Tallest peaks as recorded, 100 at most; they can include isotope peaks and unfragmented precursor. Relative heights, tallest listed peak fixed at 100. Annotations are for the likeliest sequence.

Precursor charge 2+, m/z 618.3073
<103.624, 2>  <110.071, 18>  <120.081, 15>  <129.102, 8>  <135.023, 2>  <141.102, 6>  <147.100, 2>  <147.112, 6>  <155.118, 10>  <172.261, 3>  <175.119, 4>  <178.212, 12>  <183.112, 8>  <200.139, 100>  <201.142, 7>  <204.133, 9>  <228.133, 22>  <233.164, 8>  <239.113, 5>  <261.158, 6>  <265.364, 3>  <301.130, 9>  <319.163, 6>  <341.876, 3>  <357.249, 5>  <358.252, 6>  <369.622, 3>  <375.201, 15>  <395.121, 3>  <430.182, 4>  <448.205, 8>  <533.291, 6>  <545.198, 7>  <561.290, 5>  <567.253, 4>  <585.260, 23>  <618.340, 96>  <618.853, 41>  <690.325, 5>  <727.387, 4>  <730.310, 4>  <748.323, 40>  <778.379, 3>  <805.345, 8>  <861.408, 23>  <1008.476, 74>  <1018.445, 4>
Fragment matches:
ion	m/z
y1 +K	147.11
y2 +G	204.13
y3 +D	319.16
y4 +E	448.21
y5 +H	585.26
y6 +Y	748.32
y7 +I	861.41
y8 +F	1008.48
b2 +NI	228.13
b3 +F	375.20
y1-18	129.10
y5-18	567.25
y6-18	730.31
a2	200.14
int(IF-28)	233.16
int(IF)	261.16
int(YH)	301.13
int(YHED)	545.20
imm(H)	110.07
imm(F)	120.08
a2 iso1	201.14
Proposed sequence: NIFIYHEDGK
Estimated probability: 99%
Alternatives: none in contention
PTMs: none
Error: +1.5 ppm
Share of listed intensity explained: 62%
Bonds covered: 8 of 9

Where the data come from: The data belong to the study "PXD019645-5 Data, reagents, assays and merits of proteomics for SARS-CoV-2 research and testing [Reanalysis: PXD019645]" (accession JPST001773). The protease here was trypsin. Instrument for these spectra: Orbitrap Fusion Lumos.